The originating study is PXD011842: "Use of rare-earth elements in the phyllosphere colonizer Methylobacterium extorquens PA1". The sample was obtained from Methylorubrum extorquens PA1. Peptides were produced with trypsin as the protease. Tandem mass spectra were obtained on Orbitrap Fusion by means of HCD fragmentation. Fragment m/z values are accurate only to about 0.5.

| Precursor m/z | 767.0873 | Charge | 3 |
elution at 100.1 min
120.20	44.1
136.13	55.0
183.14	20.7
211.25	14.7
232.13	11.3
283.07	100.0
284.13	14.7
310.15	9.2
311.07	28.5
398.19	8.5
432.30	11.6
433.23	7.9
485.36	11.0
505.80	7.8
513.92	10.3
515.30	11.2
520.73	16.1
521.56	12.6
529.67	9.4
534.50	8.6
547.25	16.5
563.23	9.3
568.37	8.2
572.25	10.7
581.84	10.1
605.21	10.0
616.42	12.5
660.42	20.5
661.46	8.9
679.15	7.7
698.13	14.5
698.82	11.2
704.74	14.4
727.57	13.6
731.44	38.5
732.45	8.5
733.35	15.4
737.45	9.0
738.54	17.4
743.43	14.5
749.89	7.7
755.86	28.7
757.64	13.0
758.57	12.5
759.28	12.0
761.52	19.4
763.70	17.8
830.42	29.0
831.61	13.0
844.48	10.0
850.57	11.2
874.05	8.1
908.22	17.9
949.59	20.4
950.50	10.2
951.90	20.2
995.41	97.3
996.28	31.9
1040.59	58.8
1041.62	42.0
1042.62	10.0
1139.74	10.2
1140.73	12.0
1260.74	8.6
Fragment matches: 232.13 is y(2) +GR; 432.30 is y(4) +AE; 547.25 is y(5) +D; 660.42 is y(6) +L; 731.44 is y(7) +A; 830.42 is y(8) +V; 1040.59 is y(10) +PI; 1139.74 is y(11) +V; 844.48 is y(16)²⁺; 563.23 is y(16)³⁺; 908.22 is y(18)²⁺ +GA; 995.41 is y(20)²⁺ +SS; 311.07 is b(2) +FY; 398.19 is b(3) +S; 485.36 is b(4) +S; 679.15 is b(13)²⁺; 283.07 is a(2); 120.20 is immonium F; 136.13 is immonium Y; 661.46 is y(6)+i; 732.45 is y(7)+i; 831.61 is y(8)+i; 1041.62 is y(10)+i
Rank 1: FYSSGALLAHLVPIVALDAEGR, 99%
PTMs: none; Monoisotopic mass: 2298.2372 Da; Intensity explained: 55%; Backbone bonds with an ion: 13 of 21; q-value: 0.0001; Precursor neutral mass: 2298.240 Da